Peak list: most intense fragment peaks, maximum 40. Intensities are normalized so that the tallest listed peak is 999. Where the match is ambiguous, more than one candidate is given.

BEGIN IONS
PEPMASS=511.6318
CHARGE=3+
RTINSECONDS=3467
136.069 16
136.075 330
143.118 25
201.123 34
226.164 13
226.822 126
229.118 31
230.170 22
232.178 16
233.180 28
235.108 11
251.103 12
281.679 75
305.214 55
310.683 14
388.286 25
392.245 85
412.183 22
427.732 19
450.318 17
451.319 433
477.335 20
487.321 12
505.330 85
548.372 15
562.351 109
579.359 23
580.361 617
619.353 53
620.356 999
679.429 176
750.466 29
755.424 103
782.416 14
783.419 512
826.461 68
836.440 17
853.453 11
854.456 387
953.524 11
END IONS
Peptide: (+304.21)-SIDYAVEK(+304.21)
P(correct): 99%
Other contenders: nothing close
Modifications: a TMTpro tag on the N-terminus and a TMTpro tag on K8; Calculated monoisotopic mass: 1531.8743 Da; Bonds covered: 7 of 7; Protein match: Protease (Bd2692, Q6MJS6); Residues: 217-224; Protein's organism: Bdellovibrio bacteriovorus
Peak labels: 451.319 -> y1, 226.164 -> y1²⁺, 580.361 -> y2, 679.429 -> y3, 750.466 -> y4, 392.245 -> b1, 505.330 -> b2, 620.356 -> b3, 783.419 -> b4, 854.456 -> b5, 953.524 -> b6, 562.351 -> y2-H2O, 281.679 -> y2-H2O²⁺, 487.321 -> b2-H2O, 836.440 -> b5-H2O, 477.335 -> a2, 755.424 -> a4, 826.461 -> a5, 201.123 -> ID-CO internal, 229.118 -> ID internal, 235.108 -> YA internal, 136.075 -> Y immonium, 305.214 -> tag ion

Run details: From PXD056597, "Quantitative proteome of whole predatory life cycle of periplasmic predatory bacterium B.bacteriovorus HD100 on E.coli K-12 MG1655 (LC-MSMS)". The sample originates from Bdellovibrio bacteriovorus HD100. Digestion protease: trypsin. The mass spectrometer was Orbitrap Fusion Lumos.